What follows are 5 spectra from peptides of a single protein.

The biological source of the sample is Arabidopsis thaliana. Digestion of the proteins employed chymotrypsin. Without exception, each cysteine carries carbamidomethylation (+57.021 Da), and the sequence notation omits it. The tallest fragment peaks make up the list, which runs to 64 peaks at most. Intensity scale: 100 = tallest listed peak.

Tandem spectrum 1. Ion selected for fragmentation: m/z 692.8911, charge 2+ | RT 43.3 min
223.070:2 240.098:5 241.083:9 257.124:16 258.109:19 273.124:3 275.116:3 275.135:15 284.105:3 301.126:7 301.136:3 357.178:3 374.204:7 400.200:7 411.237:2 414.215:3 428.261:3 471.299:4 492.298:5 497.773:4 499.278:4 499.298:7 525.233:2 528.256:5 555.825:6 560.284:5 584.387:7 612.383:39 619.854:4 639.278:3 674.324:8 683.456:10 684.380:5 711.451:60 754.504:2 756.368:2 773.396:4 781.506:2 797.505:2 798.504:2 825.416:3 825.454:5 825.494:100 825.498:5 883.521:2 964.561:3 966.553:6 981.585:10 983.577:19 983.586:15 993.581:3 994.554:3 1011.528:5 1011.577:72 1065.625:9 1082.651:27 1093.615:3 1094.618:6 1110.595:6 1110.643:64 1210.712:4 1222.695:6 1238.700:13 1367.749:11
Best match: ARVTALVNWVQQ (0.99)
Assignments: y2-H2O+ = 257.124, y2-NH3+ = 258.109, y2+ = 275.135, y3-NH3+ = 357.178, y3+ = 374.204, int. VNW = 400.200, b4-NH3+ = 411.237, int. WVQ = 414.215, b4+ = 428.261, b9-NH3++ = 497.773, b5+ = 499.298, int. NWVQ = 528.256, b10++ = 555.825, y4+ = 560.284, a6+ = 584.387, b6+ = 612.383, b11++ = 619.854, y5+ = 674.324, a7+ = 683.456, precursor-NH3++ = 684.380, b7+ = 711.451, y6-NH3+ = 756.368, y6+ = 773.396, a8+ = 797.505, a8+ M+1 = 798.504, b8+ = 825.494, a9+ = 983.577, b9-NH3+ = 994.554, b9+ = 1011.577, a10+ = 1082.651, b10-NH3+ = 1093.615, b10+ = 1110.643, a11+ = 1210.712, b11+ = 1238.700

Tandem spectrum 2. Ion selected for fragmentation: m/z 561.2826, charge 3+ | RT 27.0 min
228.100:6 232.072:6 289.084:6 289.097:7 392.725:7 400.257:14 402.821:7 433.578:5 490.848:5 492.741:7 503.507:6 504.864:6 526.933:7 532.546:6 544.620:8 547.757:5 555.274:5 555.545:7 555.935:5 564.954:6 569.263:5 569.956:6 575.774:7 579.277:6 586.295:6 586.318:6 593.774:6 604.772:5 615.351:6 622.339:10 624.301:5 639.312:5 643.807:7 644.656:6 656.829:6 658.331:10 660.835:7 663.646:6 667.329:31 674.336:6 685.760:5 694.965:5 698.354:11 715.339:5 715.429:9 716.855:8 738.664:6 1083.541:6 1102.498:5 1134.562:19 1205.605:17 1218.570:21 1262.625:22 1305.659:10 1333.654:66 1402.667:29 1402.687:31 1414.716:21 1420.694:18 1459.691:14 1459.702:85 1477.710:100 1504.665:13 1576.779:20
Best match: GTKIKDAM(+15.99)ICAGASGVS (0.98)
Assignments: int. CAG = 289.097, b4+ = 400.257, precursor-H2O+++ = 555.274, b13-H2O++ = 658.331, b13++ = 667.329, b10+ = 1134.562, b11+ = 1205.605, y13-CH4SO+ = 1218.570, b12+ = 1262.625, a13+ = 1305.659, b13+ = 1333.654, b14-H2O+ = 1402.687, b14+ = 1420.694, b15-H2O+ = 1459.702, b15+ = 1477.710, b16+ = 1576.779

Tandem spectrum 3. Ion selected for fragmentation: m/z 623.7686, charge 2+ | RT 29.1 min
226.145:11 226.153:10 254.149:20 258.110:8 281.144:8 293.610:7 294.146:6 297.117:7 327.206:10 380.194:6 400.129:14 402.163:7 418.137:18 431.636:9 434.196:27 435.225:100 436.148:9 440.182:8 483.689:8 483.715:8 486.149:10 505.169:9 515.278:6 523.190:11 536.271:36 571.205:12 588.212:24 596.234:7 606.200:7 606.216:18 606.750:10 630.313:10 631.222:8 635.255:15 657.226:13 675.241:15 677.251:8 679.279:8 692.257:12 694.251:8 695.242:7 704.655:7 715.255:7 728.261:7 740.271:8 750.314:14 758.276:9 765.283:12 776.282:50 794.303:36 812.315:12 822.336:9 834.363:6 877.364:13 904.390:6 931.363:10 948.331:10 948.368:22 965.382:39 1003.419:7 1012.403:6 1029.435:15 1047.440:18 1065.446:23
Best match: SSTCSTSTPGVY (0.99)
Assignments: int. PGV = 254.149, b3-H2O+ = 258.110, y2+ = 281.144, b4-H2O+ = 418.137, y4+ = 435.225, b4+ = 436.148, b5-H2O+ = 505.169, b5+ = 523.190, y5+ = 536.271, b6-H2O+ = 606.216, b8-H2O+ = 794.303, b8+ = 812.315, b10-H2O+ = 948.368, b11-H2O+ = 1047.440, b11+ = 1065.446

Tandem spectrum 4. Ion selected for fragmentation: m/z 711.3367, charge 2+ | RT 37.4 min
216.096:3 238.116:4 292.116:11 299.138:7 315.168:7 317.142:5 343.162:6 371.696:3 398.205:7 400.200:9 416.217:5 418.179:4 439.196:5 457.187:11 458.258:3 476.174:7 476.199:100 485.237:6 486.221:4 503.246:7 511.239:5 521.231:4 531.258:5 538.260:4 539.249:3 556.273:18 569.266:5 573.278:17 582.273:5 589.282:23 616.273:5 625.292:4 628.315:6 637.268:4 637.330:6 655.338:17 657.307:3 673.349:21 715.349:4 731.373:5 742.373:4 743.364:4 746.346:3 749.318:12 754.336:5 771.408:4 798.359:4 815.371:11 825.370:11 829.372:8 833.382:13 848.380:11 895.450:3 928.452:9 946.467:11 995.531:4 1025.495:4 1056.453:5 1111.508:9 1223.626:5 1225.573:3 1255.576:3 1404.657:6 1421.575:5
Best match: SQTVSAVCLPSASD (0.99)
Assignments: b2+ = 216.096, y3+ = 292.116, b3-H2O+ = 299.138, b3+ = 317.142, int. PSAS = 343.162, b4-H2O+ = 398.205, b4+ = 416.217, int. SAVC = 418.179, y5+ = 476.199, b5-H2O+ = 485.237, b5-NH3+ = 486.221, b5+ = 503.246, b6-H2O+ = 556.273, y6+ = 589.282, b7-H2O+ = 655.338, b7+ = 673.349, y7+ = 749.318, b8-H2O+ = 815.371, b8+ = 833.382, y8+ = 848.380, b9-H2O+ = 928.452, b9+ = 946.467, b10-H2O+ = 1025.495

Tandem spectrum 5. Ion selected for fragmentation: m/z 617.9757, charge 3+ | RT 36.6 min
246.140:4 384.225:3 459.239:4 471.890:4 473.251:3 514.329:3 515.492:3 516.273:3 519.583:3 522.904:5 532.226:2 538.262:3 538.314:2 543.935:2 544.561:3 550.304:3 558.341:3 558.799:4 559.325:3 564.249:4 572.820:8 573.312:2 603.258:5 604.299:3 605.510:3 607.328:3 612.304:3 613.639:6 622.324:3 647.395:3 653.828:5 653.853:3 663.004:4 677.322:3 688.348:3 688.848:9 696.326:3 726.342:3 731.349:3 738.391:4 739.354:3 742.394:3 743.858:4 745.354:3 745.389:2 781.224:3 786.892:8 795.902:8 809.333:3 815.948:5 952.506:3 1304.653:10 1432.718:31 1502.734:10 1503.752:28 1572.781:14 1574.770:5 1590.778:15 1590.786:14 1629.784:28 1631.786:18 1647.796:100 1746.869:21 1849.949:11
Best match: WGTKIKDAMICAGASGVS (0.99)
Assignments: b4+ = 473.251, b9++ = 516.273, b10++ = 572.820, precursor-NH3+++ = 612.304, b12++ = 688.348, b14-NH3++ = 743.858, y15-H2O++ = 745.389, b15-H2O++ = 786.892, b15++ = 795.902, b11+ = 1304.653, b13+ = 1432.718, b14+ = 1503.752, b15-H2O+ = 1572.781, b15+ = 1590.778, y16-H2O+ = 1590.786, b16-H2O+ = 1629.784, b16+ = 1647.796, b17+ = 1746.869

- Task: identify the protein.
  Chymotrypsinogen A (P00766, Bos taurus).

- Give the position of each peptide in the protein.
  SQTVSAVCLPSASD (115-128), WGTKIKDAMICAGASGVS (172-189), GTKIKDAMICAGASGVS (173-189), SSTCSTSTPGVY (217-228), ARVTALVNWVQQ (229-240).

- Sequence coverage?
  56 out of 245 residues (23%).